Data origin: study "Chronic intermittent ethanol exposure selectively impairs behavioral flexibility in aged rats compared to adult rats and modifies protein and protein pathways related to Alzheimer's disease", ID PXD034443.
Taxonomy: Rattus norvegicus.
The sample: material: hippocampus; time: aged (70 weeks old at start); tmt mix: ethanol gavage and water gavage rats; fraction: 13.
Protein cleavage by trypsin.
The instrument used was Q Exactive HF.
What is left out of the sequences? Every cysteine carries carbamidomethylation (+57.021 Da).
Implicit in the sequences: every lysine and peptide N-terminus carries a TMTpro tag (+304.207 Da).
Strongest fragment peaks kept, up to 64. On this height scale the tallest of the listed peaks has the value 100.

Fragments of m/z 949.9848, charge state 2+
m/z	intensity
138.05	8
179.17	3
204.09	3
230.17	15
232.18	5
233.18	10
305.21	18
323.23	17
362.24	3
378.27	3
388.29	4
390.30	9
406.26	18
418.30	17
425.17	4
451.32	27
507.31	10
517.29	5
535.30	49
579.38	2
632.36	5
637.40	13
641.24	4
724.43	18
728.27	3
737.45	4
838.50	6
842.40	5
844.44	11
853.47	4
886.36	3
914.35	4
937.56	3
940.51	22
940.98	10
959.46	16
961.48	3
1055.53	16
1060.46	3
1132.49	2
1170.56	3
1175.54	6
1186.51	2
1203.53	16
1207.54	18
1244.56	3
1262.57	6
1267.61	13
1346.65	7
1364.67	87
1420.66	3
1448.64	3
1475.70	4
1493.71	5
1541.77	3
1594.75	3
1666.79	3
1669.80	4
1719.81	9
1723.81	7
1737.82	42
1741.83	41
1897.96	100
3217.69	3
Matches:
1. TEPPDDSESWK, probability 0.99
Mods: only the fixed ones
Calculated mass: 1897.9555 Da
Precursor mass error: -0.2 ppm
Order taken from the database: none
Fragment annotation: 305.21 -> whole tag, 378.27 -> a1, 406.26 -> b1, 425.17 -> int. PPDD, 451.32 -> y1, 507.31 -> a2, 517.29 -> b2-H2O, 535.30 -> b2, 632.36 -> b3, 637.40 -> y2, 641.24 -> int. PPDDSE, 724.43 -> y3, 844.44 -> b5, 853.47 -> y4, 940.51 -> y5, 940.98 -> parent-H2O++, 959.46 -> b6, 1055.53 -> y6, 1170.56 -> y7, 1175.54 -> b8, 1244.56 -> b9-H2O, 1262.57 -> b9, 1267.61 -> y8, 1346.65 -> y9-H2O, 1364.67 -> y9, 1420.66 -> a10, 1448.64 -> b10, 1475.70 -> y10-H2O, 1493.71 -> y10